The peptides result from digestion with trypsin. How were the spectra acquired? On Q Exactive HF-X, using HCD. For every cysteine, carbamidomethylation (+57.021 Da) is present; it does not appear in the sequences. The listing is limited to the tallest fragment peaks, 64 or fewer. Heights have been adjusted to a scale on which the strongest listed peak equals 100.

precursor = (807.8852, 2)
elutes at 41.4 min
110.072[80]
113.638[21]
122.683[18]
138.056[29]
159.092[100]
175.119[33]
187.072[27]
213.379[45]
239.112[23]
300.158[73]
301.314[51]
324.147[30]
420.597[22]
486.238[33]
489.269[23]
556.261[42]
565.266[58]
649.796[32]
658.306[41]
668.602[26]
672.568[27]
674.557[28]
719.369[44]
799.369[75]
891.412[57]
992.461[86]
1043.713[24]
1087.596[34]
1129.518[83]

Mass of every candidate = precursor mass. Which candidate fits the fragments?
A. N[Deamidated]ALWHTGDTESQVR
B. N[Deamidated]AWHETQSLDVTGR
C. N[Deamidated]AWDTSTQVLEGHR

Option A: N[Deamidated]ALWHTGDTESQVR.

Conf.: 0.98
Annotated peaks:
  110.072 imm(H)
  159.092 imm(W)
  175.119 y1
  187.072 b2
  239.112 int HT
  300.158 b3
  324.147 int WH
  486.238 b4
  489.269 y4
  556.261 y10-H2O²⁺
  565.266 y10²⁺
  649.796 y11-NH3²⁺
  658.306 y11²⁺
  719.369 y6
  799.369 prec-NH3²⁺
  891.412 y8
  992.461 y9
  1129.518 y10